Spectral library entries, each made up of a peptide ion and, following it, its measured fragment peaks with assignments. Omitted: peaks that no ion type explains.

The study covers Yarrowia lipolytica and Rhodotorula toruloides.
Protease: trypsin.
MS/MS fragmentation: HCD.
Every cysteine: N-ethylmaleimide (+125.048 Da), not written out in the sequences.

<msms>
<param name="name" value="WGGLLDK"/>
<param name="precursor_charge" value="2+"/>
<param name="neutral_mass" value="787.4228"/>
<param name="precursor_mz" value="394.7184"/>
<mzs>129.102 130.086 147.112 244.129 262.139 273.134 301.129 342.202 375.224 386.206 414.214 488.308 642.325</mzs>
<intensities>0.354 0.295 0.385 0.046 0.450 0.224 1.000 0.062 0.256 0.065 0.355 0.615 0.108</intensities>
<annotation>"y_1-H2O" "y_1-NH3" "y_1" "y_2-H2O" "y_2" "a_3" "b_3" "int LLD" "y_3" "parent-NH3(2+)" "b_4" "y_4" "b_6"</annotation>
</msms>
Certainty: 85%

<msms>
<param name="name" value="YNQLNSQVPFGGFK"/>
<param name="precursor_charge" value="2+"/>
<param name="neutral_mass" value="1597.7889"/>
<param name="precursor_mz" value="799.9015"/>
<mzs>136.074 147.111 243.106 261.086 278.111 351.201 356.190 389.142 406.171 408.222 506.237 519.253 652.344 661.351 751.412 790.902 791.397 831.357 879.474 930.438 947.455 966.503 1062.533 1063.518 1080.549 1193.634 1304.669 1321.686</mzs>
<intensities>0.157 0.029 0.047 0.031 0.134 0.026 0.048 0.055 0.194 0.097 0.027 0.064 1.000 0.033 0.176 0.039 0.075 0.029 0.062 0.052 0.043 0.235 0.034 0.065 0.440 0.227 0.048 0.067</intensities>
<annotation>"imm Y" "y_1" "int NQ" "b_2-NH3" "b_2" "y_3" "int NQL" "b_3-NH3" "b_3" "y_4" "int PFGGF" "b_4" "y_6" "y_12(2+)" "y_7" "parent-H2O(2+)" "parent-NH3(2+)" "b_7-NH3" "y_8" "b_8-NH3" "b_8" "y_9" "y_10-H2O" "y_10-NH3" "y_10" "y_11" "y_12-NH3" "y_12"</annotation>
</msms>
Certainty: 99%

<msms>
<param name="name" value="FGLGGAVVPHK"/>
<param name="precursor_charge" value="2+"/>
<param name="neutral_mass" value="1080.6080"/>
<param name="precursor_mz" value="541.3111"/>
<mzs>120.081 147.113 169.133 177.102 197.128 205.097 284.172 318.181 363.214 375.204 381.225 382.724 439.266 467.778 480.293 532.305 579.361 602.335 650.397 701.396 707.419 764.441 877.523 934.542</mzs>
<intensities>0.495 0.098 0.262 0.064 0.430 0.310 0.090 0.095 0.091 0.076 0.802 0.098 0.317 0.161 0.162 0.152 0.190 0.114 0.122 0.112 0.317 1.000 0.142 0.209</intensities>
<annotation>"imm F" "y_1" "int VP-CO" "a_2" "int VP" "b_2" "y_2" "b_3" "y_3-H2O" "b_4" "y_3" "y_8(2+)" "y_9(2+)" "y_10(2+)" "y_4" "parent-H2O(2+)" "y_5" "b_7" "y_6" "b_8" "y_7" "y_8" "y_9" "y_10"</annotation>
</msms>
Certainty: 99%